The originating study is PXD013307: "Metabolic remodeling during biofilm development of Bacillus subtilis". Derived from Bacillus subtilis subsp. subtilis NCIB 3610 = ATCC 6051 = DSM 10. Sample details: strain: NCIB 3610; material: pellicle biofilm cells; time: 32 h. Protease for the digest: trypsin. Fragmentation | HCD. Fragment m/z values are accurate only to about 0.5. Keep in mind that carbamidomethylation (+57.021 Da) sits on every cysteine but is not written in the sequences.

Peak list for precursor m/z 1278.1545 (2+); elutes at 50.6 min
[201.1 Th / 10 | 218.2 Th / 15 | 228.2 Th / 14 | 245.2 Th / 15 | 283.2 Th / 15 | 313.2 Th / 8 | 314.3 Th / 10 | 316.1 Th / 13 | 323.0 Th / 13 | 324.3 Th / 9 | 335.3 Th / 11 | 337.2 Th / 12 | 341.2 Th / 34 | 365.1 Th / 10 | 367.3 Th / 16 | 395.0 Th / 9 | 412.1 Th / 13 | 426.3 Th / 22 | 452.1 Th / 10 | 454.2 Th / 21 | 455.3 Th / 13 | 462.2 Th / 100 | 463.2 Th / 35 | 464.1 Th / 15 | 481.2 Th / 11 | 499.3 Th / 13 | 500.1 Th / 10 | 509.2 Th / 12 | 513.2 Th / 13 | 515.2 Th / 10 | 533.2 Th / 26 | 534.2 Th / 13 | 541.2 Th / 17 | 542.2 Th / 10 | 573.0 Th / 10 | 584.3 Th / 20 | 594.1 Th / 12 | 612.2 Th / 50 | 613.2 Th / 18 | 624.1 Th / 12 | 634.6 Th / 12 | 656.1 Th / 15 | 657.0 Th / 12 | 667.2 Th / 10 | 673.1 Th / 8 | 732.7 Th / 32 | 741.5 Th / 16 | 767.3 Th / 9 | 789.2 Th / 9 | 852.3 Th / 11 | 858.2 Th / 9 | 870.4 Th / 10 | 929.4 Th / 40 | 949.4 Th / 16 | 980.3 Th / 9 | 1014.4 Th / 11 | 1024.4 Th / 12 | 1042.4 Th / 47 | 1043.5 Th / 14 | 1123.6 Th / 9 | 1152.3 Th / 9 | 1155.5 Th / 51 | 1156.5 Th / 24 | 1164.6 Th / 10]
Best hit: AGVHSGDSFAILPGPSITSGLQQGMK (strong, 90%)
Chemical formula: C111H179N31O36S
Matched intensity: 28%
Bonds covered: 11 of 25
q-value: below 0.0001
Taxon: Bacillus subtilis
Observed mass: 2554.294 Da
Order not shown by the fragments: A1-V3, S8-F9, P13-I17, T18-Q23, G24-K26
Fragment matches:
m/z 228.2: b3
m/z 335.3: y3
m/z 337.2: a4
m/z 365.1: b4
m/z 452.1: b5
m/z 481.2: a6
m/z 509.2: b6
m/z 624.1: b7
m/z 858.2: b9
m/z 929.4: b10
m/z 949.4: y9
m/z 1024.4: b11-H2O
m/z 1042.4: b11
m/z 1043.5: b11 M+1
m/z 1155.5: b12
m/z 1156.5: b12 M+1
m/z 1164.6: y23(2+)